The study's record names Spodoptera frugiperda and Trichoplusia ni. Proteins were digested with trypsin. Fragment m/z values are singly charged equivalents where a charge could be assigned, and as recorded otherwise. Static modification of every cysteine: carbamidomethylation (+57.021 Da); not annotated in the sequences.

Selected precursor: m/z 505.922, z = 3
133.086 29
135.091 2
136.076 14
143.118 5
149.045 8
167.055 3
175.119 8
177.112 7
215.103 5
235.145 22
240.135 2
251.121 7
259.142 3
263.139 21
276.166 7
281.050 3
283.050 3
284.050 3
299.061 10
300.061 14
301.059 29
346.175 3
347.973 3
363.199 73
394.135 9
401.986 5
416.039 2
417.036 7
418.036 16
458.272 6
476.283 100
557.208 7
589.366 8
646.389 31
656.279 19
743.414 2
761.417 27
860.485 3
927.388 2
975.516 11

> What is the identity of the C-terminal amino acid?
Arginine, i.e. R.

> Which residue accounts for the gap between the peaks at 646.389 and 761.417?
Peak-to-peak difference 115.028; matches aspartate (D), residue mass 115.027.

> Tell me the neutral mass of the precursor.
1514.744 Da, calculated as (m/z − 1.00728) × 3.

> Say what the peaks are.
175.119: y1 +R | 276.166: y2 +T | 363.199: y3 +S | 476.283: y4 +L | 589.366: y5 +L | 646.389: y6 +G | 761.417: y7 +D | 860.485: y8 +V | 975.516: y9 +D | 263.139: b2 +VY | 656.279: b5 +MFD | 927.388: b8 +VDG | 259.142: y2-NH3 | 346.175: y3-NH3 | 458.272: y4-H2O | 743.414: y7-H2O | 235.145: a2 | 215.103: int(DV) | 557.208: int(YMFD) | 136.076: Imm-Y

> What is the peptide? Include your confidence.
- VYMFDVDGLLSTR (firm)

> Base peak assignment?
What appears at m/z 476.283 is y4, namely the last 4 residues (LSTR), charge 1+.

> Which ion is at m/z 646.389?
Assignment for m/z 646.389: y6, i.e. the last 6 residues (GLLSTR), charge 1+.

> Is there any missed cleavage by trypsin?
No, none.

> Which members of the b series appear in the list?
b2, b5 and b8.